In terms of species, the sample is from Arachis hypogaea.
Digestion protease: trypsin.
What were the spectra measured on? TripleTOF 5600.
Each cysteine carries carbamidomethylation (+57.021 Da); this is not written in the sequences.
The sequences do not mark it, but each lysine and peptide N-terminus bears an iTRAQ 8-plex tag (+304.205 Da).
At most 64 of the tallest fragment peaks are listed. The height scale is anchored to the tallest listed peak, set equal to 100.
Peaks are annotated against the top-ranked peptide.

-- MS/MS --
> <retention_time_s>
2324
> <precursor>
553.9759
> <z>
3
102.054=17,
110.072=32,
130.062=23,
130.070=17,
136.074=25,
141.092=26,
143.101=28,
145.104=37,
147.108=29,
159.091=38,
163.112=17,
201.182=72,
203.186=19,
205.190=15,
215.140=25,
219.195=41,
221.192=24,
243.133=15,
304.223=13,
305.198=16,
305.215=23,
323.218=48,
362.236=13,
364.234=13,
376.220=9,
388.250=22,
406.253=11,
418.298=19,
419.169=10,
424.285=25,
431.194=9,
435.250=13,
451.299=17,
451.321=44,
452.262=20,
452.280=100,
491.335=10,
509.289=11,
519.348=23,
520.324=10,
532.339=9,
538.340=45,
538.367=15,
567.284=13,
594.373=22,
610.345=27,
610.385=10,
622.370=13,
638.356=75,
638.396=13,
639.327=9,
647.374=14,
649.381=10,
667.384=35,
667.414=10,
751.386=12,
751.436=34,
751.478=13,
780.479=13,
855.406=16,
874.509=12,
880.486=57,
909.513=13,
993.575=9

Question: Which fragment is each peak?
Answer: 102.05 [imm(E)], 159.09 [imm(W)], 424.29 [a1], 451.32 [y1], 452.28 [b1], 538.34 [y2], 638.36 [b2], 649.38 [y3-H2O], 667.38 [y3], 751.44 [b3], 780.48 [y4], 880.49 [b4], 909.51 [y5], 993.58 [b5]

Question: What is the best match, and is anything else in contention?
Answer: FWIEIESK (confidence 99%)

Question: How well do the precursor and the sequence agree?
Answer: By calculation the m/z is 553.9904, which means an error of -26.1 ppm.

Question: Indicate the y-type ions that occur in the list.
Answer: y1, y2, y3, y4 and y5.

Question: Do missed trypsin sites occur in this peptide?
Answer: The peptide contains none.

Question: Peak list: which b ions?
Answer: b1, b2, b3, b4 and b5.